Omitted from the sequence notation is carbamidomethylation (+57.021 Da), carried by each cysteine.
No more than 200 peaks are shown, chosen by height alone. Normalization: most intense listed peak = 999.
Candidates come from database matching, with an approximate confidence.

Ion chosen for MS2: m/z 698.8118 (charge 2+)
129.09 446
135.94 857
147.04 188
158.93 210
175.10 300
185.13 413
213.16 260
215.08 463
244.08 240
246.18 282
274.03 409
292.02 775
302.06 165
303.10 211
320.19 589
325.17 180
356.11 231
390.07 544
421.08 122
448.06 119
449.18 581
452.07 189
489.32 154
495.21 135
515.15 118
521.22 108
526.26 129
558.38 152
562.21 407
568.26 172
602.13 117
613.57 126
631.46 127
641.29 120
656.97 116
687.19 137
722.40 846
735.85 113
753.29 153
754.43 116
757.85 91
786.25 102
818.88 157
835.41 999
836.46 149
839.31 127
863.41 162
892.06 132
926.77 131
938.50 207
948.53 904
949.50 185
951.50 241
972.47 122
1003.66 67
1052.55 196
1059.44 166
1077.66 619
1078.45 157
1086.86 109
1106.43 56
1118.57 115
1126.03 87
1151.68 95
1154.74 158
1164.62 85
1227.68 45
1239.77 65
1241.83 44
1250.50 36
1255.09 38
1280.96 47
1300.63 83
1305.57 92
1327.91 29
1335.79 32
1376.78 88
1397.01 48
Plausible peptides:
#1 [Acetyl]-NYELLCGDNTR, probability 0.75
#2 another sequence or form, probability 0.25
Neutral mass: 1395.609 Da
Labelled peaks: 175.10 is y1+ | 390.07 is y3+ | 722.40 is y6+ | 835.41 is y7+ | 948.53 is y8+ | 1077.66 is y9+ | 320.19 is b2+ | 449.18 is b3+ | 302.06 is b2-H2O+ | 303.10 is b2-NH3+ | 129.09 is a1+ | 292.02 is a2+ | 562.21 is y5+ or b4+ | 135.94 is imm(Y) | 836.46 is y7+ isotope | 949.50 is y8+ isotope

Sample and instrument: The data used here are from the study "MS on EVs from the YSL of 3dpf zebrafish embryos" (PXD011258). Organism of origin: Danio rerio. Protease used: trypsin. The instrument was LTQ Orbitrap, and the fragmentation method was HCD. Low-resolution MS/MS; allow 0.5 m/z on fragment masses.